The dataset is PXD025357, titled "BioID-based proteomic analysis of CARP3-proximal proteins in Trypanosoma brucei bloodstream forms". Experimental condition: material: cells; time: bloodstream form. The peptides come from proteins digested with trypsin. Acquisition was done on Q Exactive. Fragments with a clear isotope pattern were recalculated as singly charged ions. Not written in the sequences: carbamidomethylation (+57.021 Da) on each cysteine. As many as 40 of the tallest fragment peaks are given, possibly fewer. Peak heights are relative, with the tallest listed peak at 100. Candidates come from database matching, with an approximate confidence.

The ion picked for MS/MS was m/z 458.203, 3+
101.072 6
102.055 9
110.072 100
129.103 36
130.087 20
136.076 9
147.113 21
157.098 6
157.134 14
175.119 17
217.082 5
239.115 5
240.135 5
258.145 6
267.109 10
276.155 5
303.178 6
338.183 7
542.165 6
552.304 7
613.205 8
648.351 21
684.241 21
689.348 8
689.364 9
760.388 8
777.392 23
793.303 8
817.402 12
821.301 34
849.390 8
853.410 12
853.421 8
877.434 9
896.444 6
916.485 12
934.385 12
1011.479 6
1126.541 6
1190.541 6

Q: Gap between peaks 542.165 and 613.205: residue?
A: The step is 71.040; alanine (A) has residue mass 71.037 and matches it.

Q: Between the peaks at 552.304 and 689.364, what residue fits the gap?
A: Observed 137.060, residue mass 137.059, matched to histidine (H).

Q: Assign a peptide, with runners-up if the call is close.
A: HCDEAAHLYEK
Posterior probability: 99%
Competing matches: n/a

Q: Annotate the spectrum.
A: 147.113 [y1], 276.155 [y2], 552.304 [y4], 689.364 [y5], 542.165 [b4], 613.205 [b5], 684.241 [b6], 821.301 [b7], 934.385 [b8], 129.103 [y1-H2O], 130.087 [y1-NH3], 258.145 [y2-H2O], 793.303 [a7], 102.055 [imm. E], 110.072 [imm. H], 136.076 [imm. Y]

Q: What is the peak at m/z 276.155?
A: m/z 276.155 is due to y2, that is, the last 2 residues (EK), charge 1+.